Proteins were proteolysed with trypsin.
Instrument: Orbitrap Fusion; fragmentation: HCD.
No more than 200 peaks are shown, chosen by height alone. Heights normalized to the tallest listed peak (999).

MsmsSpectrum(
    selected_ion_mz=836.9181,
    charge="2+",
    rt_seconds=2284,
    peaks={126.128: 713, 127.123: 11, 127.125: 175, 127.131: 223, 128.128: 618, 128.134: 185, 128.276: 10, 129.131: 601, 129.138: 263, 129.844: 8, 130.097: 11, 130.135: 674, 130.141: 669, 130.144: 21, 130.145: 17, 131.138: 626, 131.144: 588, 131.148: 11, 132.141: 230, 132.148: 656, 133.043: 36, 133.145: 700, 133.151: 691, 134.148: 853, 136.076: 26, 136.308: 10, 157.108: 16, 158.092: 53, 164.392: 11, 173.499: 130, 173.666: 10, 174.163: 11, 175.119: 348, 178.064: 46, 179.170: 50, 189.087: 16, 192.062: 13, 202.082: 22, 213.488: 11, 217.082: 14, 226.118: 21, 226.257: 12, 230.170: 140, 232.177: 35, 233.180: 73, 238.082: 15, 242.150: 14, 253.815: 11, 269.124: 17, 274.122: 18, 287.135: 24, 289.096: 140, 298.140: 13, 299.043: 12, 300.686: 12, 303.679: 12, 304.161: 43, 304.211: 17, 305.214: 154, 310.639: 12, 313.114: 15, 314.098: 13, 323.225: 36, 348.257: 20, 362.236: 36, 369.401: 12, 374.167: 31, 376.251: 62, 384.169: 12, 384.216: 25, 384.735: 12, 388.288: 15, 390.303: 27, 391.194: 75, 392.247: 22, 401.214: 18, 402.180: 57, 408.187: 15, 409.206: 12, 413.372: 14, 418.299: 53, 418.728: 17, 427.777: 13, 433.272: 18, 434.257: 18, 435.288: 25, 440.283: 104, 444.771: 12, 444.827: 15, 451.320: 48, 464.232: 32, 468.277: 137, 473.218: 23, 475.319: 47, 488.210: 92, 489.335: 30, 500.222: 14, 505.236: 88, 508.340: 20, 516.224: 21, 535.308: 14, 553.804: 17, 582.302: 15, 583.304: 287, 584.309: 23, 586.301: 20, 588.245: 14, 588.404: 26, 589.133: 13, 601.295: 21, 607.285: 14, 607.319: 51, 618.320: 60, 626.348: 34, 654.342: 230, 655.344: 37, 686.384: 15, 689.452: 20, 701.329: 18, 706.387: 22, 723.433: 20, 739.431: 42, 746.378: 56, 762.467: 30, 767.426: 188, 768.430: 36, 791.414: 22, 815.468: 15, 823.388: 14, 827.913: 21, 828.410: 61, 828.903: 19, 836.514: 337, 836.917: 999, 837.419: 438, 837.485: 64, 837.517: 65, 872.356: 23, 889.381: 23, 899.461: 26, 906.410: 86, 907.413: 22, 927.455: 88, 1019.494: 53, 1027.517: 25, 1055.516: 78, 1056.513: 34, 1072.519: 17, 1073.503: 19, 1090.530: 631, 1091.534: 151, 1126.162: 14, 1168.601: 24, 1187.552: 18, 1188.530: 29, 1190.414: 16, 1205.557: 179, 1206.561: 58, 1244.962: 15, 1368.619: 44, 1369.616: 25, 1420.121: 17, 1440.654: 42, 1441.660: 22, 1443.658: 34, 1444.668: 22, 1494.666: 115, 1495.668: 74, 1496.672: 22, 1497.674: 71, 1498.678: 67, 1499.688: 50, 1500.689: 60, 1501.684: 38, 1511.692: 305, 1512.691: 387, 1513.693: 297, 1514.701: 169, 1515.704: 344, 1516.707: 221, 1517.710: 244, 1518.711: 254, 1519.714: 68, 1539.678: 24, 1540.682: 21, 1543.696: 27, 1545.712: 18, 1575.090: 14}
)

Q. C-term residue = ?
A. It is arginine (R).

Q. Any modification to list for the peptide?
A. Yes, record a TMTpro tag on the N-terminus and carbamidomethylation on C5.

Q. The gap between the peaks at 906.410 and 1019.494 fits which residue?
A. The residue matching the gap of 113.084 is leucine or isoleucine (L/I), residue mass 113.084.

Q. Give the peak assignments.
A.
175.119 y(1) +R
304.161 y(2) +E
391.194 y(3) +S
505.236 y(4) +N
618.320 y(5) +I
746.378 y(6) +Q
906.410 y(7) +C(+57.02)
1019.494 y(8) +I
1090.530 y(9) +A
1205.557 y(10) +D
468.277 b(1) +(+304.21)-Y
583.304 b(2) +D
654.342 b(3) +A
767.426 b(4) +I
927.455 b(5) +C(+57.02)
1055.516 b(6) +Q
1168.601 b(7) +I
157.108 y(1)-H2O
158.092 y(1)-NH3
287.135 y(2)-NH3
374.167 y(3)-NH3
488.210 y(4)-NH3
601.295 y(5)-NH3
889.381 y(7)-NH3
1072.519 y(9)-H2O
1073.503 y(9)-NH3
1187.552 y(10)-H2O
1188.530 y(10)-NH3
440.283 a(1)
626.348 a(3)
739.431 a(4)
899.461 a(5)
1027.517 a(6)
827.913 precursor-H2O++
828.410 precursor-NH3++
836.917 precursor++
189.087 internal-SE-CO
202.082 internal-NS
217.082 internal-SE
242.150 internal-QI
274.122 internal-IC(+57.02)
289.096 internal-C(+57.02)Q
402.180 internal-IC(+57.02)Q
473.218 internal-AIC(+57.02)Q
516.224 internal-C(+57.02)QIN
133.043 imm(C(cam))
136.076 imm(Y)
305.214 tag ion
126.128 reporter
127.123 reporter
127.125 reporter
127.131 reporter
128.128 reporter
128.134 reporter
129.131 reporter
129.138 reporter
130.135 reporter
130.141 reporter
130.144 reporter
130.145 reporter
131.138 reporter
131.144 reporter
131.148 reporter
132.141 reporter
132.148 reporter
133.145 reporter
133.151 reporter
134.148 reporter
584.309 b(2) isotope
655.344 b(3) isotope
768.430 b(4) isotope
837.419 precursor++ isotope
907.413 y(7) isotope
1056.513 b(6) isotope
1091.534 y(9) isotope
1206.561 y(10) isotope

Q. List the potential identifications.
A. (+304.21)-YDAIC(+57.02)QINSER (confident)